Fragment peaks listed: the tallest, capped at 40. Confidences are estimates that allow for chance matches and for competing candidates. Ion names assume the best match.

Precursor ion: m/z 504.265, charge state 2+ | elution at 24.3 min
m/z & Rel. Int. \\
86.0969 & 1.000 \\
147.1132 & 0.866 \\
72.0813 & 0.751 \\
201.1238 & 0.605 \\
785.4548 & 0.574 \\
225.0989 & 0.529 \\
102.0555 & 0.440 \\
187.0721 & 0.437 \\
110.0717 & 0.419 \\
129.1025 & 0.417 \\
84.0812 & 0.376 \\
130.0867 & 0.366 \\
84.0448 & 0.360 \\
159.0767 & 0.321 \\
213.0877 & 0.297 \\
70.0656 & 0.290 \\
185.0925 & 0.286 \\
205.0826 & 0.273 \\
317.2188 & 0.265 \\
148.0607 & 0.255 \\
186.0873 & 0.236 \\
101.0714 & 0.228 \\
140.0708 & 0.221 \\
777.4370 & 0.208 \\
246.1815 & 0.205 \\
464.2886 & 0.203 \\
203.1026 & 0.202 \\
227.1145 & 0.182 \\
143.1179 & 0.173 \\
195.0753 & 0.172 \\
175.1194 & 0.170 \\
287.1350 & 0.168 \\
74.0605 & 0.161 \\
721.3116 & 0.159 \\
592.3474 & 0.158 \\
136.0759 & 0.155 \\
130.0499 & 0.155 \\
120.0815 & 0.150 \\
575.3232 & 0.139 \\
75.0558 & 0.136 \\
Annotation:
| m/z | ion |
|---|---|
| 147.1132 | y1+ |
| 246.1815 | y2+ |
| 317.2188 | y3+ |
| 464.2886 | y4+ |
| 592.3474 | y5+ |
| 129.1025 | y1-H2O+ |
| 130.0867 | y1-NH3+ |
| 575.3232 | y5-NH3+ |
| 213.0877 | b2-H2O+ |
| 102.0555 | a1+ |
| 203.1026 | a2+ |
| 287.1350 | int(TGQ) |
| 72.0813 | Imm-V |
| 74.0605 | Imm-T |
| 84.0448 | Imm-E-H2O |
| 84.0812 | Imm-K-NH3 |
| 101.0714 | Imm-Q |
| 120.0815 | Imm-F |
Sequence: ETGQQFAVK
ID confidence: 0.99
Modified residues: none | Molecular formula: C44H70N12O15 | Monoisotopic mass: 1006.5084 Da | Intensity explained: 45% | Backbone bonds with an ion: 5 of 8 | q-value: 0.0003 | Species: Mus musculus | Residues whose order the peaks leave open: E1-Q4

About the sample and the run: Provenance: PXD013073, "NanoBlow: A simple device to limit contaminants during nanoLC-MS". Sample organism: Mus musculus. The study tests a simple gas-curtain device (NanoBlow) that keeps contaminant ions out of the mass spectrometer inlet during nanoLC-MS. A mouse brain tryptic digest was injected repeatedly at two peptide loads to follow contaminant build-up and peptide identifications over many injections. Sample conditions: material: brain tryptic digest; dose: 100 ng peptide injected. Proteins were subjected to digestion with trypsin. Setup: Q Exactive, HCD.